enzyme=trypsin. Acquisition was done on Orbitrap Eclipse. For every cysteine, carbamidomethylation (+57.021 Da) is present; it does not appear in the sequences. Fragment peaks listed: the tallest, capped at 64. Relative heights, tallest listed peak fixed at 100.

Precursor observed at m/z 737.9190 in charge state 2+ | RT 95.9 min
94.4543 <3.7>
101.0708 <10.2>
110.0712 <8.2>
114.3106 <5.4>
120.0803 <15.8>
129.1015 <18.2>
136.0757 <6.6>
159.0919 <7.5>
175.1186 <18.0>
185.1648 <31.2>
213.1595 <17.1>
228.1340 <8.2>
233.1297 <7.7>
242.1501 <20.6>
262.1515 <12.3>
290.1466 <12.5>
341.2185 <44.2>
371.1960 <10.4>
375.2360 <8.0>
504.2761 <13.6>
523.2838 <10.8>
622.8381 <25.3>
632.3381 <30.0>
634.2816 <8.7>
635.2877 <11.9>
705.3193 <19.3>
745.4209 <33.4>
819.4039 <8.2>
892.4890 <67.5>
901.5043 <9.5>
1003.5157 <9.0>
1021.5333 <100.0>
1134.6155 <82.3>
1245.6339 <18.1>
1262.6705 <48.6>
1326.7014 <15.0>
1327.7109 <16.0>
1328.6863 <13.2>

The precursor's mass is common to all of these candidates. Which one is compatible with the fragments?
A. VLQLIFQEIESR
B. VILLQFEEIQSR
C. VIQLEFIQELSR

Answer: C, VIQLEFIQELSR. Matched b and y ions: 8 for A, 5 for B and 12 for C.

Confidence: confident, 99%
Assigned peaks:
y1+: 175.1186
y2+: 262.1515
y3+: 375.2360
y4+: 504.2761
y5+: 632.3381
y6+: 745.4209
y7+: 892.4890
y8+: 1021.5333
y9+: 1134.6155
y10+: 1262.6705
b2+: 213.1595
b3+: 341.2185
y8-H2O+: 1003.5157
y10-H2O++: 622.8381
a2+: 185.1648
int. IQ: 242.1501
imm(Q): 101.0708
imm(F): 120.0803